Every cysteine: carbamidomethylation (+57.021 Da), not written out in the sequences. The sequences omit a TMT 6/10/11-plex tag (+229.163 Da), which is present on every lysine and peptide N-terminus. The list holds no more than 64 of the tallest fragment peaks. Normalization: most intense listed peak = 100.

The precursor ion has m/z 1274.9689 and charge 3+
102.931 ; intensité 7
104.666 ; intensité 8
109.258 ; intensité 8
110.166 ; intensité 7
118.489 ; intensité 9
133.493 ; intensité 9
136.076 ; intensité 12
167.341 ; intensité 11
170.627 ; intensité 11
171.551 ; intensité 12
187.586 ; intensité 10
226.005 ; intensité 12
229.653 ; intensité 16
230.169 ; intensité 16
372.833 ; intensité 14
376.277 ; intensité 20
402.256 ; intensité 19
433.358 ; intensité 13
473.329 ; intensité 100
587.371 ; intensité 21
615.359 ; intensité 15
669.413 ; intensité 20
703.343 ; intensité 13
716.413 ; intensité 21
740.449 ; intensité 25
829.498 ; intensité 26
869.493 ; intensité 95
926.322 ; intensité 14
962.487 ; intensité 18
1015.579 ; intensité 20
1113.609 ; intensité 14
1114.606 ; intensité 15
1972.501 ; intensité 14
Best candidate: TAPVAAEPFLSGTSSNYVEEMYYAWLENPK, probability 0.90
Modified residues: only the fixed ones
Elemental formula: C170[13C]8H262N36[15N]2O53S
Bond coverage: 11 of 29
Protein match: 2-oxoglutarate dehydrogenase complex component E1 (OGDH, A0ABI7XWC9)
Residues: 218-247
Specificity: one end was not made by the enzyme
Assignments: y2 = 473.329; b7 = 869.493; y5 = 829.498; b6 = 740.449; y3 = 587.371; y4 = 716.413; b5 = 669.413; y6 = 1015.579; y1 = 376.277; b2 = 402.256; cleaved tag = 230.169; b9 isotope = 1114.606; b9 = 1113.609; imm(Y) = 136.076

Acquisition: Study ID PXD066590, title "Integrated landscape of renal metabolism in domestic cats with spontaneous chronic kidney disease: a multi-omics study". The sample was taken from Felis catus. Conditions of this sample: material: kidney medulla. Proteins were subjected to digestion with trypsin. MS/MS acquired on Orbitrap Fusion Lumos.